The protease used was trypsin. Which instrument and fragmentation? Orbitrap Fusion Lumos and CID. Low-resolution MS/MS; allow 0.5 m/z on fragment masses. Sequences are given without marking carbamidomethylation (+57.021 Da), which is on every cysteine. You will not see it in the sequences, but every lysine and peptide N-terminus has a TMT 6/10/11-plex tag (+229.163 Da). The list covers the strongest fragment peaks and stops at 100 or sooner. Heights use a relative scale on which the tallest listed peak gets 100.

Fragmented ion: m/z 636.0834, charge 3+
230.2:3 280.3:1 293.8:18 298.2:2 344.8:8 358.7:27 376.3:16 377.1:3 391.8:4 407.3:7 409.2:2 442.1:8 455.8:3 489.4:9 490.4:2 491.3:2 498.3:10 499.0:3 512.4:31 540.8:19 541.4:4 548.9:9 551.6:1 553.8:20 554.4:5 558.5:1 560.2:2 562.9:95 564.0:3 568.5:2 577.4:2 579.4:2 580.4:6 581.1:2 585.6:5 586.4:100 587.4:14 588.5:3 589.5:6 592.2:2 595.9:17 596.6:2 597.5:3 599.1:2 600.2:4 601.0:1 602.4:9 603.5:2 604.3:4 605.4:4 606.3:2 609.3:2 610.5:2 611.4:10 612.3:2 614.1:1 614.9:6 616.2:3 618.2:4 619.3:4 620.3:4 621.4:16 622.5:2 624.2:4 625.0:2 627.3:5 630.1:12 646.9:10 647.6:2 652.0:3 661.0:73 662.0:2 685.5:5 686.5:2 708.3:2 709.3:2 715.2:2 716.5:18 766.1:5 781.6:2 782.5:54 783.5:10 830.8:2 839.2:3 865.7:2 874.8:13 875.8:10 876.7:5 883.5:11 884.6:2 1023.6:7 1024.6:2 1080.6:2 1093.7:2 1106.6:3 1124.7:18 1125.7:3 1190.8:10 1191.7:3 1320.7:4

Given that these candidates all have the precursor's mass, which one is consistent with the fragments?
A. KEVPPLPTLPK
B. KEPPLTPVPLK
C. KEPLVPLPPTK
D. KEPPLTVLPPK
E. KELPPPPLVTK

(B)
Matched b and y ions: 13 for A, 26 for B, 13 for C, 21 for D and 16 for E.

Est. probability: 99%
Matched peaks: 586.4 = y3; 562.9 = b6(2+); 782.5 = y5; 512.4 = b5(2+); 358.7 = b2(2+); 553.8 = b6-18(2+); 293.8 = y3(2+); 1124.7 = b6; 716.5 = b2; 595.9 = y9(2+); 376.3 = y1; 630.1 = precursor-18(3+); 883.5 = y6; 611.4 = b7(2+); 1190.8 = y9; 783.5 = y5 13C; 489.4 = y2; 602.4 = b7-18(2+); 442.1 = y6(2+); 407.3 = b3(2+); 1023.6 = b5; 766.1 = b10(2+); 685.5 = y4; 1320.7 = b8; 391.8 = y5(2+); 1125.7 = b6 13C; 1191.7 = y9 13C; 377.1 = y1 13C; 455.8 = b4(2+); 499.0 = y7(2+); 1093.7 = y8; 1024.6 = b5 13C; 686.5 = y4 13C; 490.4 = y2 13C; 884.6 = y6 13C